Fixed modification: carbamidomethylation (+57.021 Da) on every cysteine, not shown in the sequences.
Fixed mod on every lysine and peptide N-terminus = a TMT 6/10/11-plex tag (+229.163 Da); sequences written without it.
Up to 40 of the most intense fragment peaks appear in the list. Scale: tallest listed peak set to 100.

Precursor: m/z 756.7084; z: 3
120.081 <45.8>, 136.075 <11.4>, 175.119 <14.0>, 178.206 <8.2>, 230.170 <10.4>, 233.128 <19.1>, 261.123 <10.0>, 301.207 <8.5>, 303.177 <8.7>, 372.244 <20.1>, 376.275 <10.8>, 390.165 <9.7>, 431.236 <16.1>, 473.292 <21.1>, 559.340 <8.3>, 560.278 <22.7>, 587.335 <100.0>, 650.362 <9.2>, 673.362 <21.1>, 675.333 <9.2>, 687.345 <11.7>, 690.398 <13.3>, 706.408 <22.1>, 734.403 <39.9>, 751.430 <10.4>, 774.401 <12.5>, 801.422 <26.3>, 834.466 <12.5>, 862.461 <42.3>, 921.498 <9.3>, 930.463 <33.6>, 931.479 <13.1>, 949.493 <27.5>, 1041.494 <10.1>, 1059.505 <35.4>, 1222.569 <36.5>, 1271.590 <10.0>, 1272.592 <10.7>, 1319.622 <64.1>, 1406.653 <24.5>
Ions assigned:
175.12,y1
303.18,y2
431.24,y3
560.28,y4
673.36,y5
801.42,y6
930.46,y7
1059.51,y8
1222.57,y9
1319.62,y10
1406.65,y11
301.21,b1
372.24,b2
473.29,b3
587.34,b4
734.40,b5
862.46,b6
949.49,b7
1041.49,y8-H2O
931.48,b7-H2O
559.34,a4
706.41,a5
834.47,a6
921.50,a7
233.13,internal PY-CO
261.12,internal PY
390.17,internal PYE
120.08,Imm-F
136.08,Imm-Y
230.17,cleaved tag
Putative peptide: AATNFQSPYEEQLEQQR
Posterior probability: 99%
Mods: only the fixed ones; Chemical formula: C95[13C]4H151N26[15N]O34; Theoretical neutral mass: 2267.1021 Da; Precursor mass error: +0.5 ppm; Intensity explained: 88%; Backbone bonds with an ion: 16 of 16; Source protein: Golgi integral membrane protein 4 (Golim4, Q8BXA1); Protein positions: 362-378; Order not fixed by the main ion series: none

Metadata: The sample was prepared from Mus musculus. Enzyme used for proteolysis: trypsin. Acquisition details: instrument Orbitrap Fusion Lumos, fragmentation HCD.